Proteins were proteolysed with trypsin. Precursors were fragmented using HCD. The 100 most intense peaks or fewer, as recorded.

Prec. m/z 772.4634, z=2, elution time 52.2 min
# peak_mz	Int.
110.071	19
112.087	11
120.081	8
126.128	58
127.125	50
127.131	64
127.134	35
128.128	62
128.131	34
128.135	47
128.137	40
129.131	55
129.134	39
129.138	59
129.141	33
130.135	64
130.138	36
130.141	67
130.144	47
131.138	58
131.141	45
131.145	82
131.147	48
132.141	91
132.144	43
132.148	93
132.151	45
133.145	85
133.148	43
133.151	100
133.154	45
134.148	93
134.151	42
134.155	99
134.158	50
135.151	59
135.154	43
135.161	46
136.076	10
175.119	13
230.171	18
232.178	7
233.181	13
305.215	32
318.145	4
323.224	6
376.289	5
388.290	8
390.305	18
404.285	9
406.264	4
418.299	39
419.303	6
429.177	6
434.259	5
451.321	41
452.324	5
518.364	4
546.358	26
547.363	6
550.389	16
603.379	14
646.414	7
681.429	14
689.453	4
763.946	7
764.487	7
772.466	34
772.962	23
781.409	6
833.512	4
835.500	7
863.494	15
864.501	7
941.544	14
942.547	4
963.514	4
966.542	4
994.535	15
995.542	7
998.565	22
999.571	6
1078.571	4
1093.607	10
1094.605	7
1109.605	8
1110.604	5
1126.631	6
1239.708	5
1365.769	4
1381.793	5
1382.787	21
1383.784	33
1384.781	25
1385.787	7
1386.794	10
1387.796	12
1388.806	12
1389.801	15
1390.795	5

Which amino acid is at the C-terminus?
Lysine, i.e. K.

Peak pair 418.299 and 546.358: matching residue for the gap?
Observed difference: 128.059. Matching residue: glutamine (Q). Residue mass: 128.059.

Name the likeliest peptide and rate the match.
#1 [TMTpro]-LQGPYMVK[TMTpro] (prob. 99%)

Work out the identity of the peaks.
451.321 is y1+; 550.389 is y2+; 681.429 is y3+; 941.544 is y5+; 998.565 is y6+; 1126.631 is y7+; 418.299 is b1+; 546.358 is b2+; 603.379 is b3+; 863.494 is b5+; 994.535 is b6+; 1093.607 is b7+; 1109.605 is y7-NH3+; 390.305 is a1+; 518.364 is a2+; 835.500 is a5+; 966.542 is a6+; 763.946 is p-NH3++; 772.466 is p++; 318.145 is internal-GPY; 136.076 is immonium Y; 305.215 is cleaved tag; 126.128 is reporter ion; 127.125 is reporter ion; 127.131 is reporter ion; 127.134 is reporter ion; 128.128 is reporter ion; 128.131 is reporter ion; 128.135 is reporter ion; 128.137 is reporter ion; 129.131 is reporter ion; 129.134 is reporter ion; 129.138 is reporter ion; 129.141 is reporter ion; 130.135 is reporter ion; 130.138 is reporter ion; 130.141 is reporter ion; 130.144 is reporter ion; 131.138 is reporter ion; 131.141 is reporter ion; 131.145 is reporter ion; 131.147 is reporter ion; 132.141 is reporter ion; 132.144 is reporter ion; 132.148 is reporter ion; 132.151 is reporter ion; 133.145 is reporter ion; 133.148 is reporter ion; 133.151 is reporter ion; 133.154 is reporter ion; 134.148 is reporter ion; 134.151 is reporter ion; 134.155 is reporter ion; 134.158 is reporter ion; 135.151 is reporter ion; 135.154 is reporter ion; 135.161 is reporter ion; 419.303 is b1+ iso1; 452.324 is y1+ iso1; 547.363 is b2+ iso1; 772.962 is p++ iso1; 864.501 is b5+ iso1; 942.547 is y5+ iso1; 995.542 is b6+ iso1; 999.571 is y6+ iso1; 1094.605 is b7+ iso1; 1110.604 is y7-NH3+ iso1

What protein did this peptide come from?
Elongator complex protein 3 (ELP3, Q9H9T3), residues 537 to 544.

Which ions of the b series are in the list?
b1, b2, b3, b5, b6 and b7.